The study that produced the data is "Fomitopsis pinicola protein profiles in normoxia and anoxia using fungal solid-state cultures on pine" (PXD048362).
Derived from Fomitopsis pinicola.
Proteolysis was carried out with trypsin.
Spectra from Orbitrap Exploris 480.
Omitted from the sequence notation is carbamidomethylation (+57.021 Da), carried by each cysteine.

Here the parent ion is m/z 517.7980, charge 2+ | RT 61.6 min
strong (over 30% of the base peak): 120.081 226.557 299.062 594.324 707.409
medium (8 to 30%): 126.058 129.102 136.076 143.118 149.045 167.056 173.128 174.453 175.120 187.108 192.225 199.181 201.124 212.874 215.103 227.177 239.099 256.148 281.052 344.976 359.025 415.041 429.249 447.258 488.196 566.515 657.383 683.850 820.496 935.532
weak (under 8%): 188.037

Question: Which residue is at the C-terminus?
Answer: Lysine (K)

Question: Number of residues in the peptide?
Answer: Peptide length = 9 residues.

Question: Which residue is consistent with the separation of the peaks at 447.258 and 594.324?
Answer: The gap comes to 147.066. The residue that fits is phenylalanine (F), residue mass 147.068.

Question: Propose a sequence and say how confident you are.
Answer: VDILFSNVK
Reliability: 99%
Runners-up: n/a

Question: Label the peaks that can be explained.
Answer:
- y4, 447.258
- y5, 594.324
- y6, 707.409
- y7, 820.496
- y8, 935.532
- b2, 215.103
- y1-H2O, 129.102
- y4-H2O, 429.249
- a2, 187.108
- immonium F, 120.081

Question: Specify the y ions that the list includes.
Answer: y4, y5, y6, y7 and y8.